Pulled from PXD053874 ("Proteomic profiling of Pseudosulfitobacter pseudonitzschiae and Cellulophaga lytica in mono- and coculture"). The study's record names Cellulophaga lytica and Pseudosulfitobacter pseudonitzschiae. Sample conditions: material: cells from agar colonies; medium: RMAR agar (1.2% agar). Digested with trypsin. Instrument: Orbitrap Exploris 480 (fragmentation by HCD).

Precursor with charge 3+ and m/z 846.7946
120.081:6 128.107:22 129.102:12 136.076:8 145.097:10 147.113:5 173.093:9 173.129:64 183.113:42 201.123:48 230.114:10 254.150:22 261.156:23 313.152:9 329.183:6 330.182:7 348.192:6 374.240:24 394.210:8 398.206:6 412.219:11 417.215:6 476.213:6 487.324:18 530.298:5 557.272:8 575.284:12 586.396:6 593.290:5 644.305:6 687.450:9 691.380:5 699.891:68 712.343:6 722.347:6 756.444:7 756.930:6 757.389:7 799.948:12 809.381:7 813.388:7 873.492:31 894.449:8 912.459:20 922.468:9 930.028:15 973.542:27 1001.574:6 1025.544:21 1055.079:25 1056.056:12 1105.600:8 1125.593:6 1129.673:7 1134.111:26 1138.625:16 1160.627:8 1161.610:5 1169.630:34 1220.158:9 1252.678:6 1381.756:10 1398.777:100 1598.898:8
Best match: VTAGTYSLFSIPGDKQWTVILNK - 99%
Elemental formula: C118H184N28O34 | Precursor mass error: +3.5 ppm | Explained intensity: 81% | Protein: Asparagine synthetase B (Celly_2289, F0RGB8) | Species: Cellulophaga lytica | Measured neutral mass: 2537.362 Da | Order not shown by the fragments: P12-D14, Q16-W17
Labelled peaks:
| m/z | ion |
|---|---|
| 120.081 | immonium F |
| 129.102 | y(1)-18 |
| 136.076 | immonium Y |
| 145.097 | internal TA-28 |
| 147.113 | y(1) |
| 173.093 | internal TA |
| 173.129 | a(2) |
| 183.113 | b(2)-18 |
| 201.123 | b(2) |
| 230.114 | internal TAG |
| 254.150 | b(3)-18 |
| 261.156 | y(2) |
| 329.183 | b(4) |
| 330.182 | internal SLF-18 |
| 348.192 | internal SLF |
| 374.240 | y(3) |
| 398.206 | internal PGDK |
| 412.219 | b(5)-18 |
| 487.324 | y(4) |
| 575.284 | b(6)-18 |
| 586.396 | y(5) |
| 593.290 | b(6) |
| 687.450 | y(6) |
| 691.380 | y(12)-17^2 |
| 699.891 | y(12)^2 |
| 712.343 | internal PGDKQW |
| 756.444 | y(13)^2 |
| 799.948 | y(14)^2 |
| 873.492 | y(15)^2 |
| 922.468 | b(9)-18 |
| 930.028 | y(16)^2 |
| 973.542 | y(17)^2 |
| 1001.574 | y(8) |
| 1055.079 | y(18)^2 |
| 1105.600 | y(19)^2 |
| 1125.593 | y(20)-17^2 |
| 1129.673 | y(9) |
| 1134.111 | y(20)^2 |
| 1160.627 | y(21)-18^2 |
| 1169.630 | y(21)^2 |
| 1220.158 | y(22)^2 |
| 1381.756 | y(12)-17 |
| 1398.777 | y(12) |
| 1598.898 | y(14) |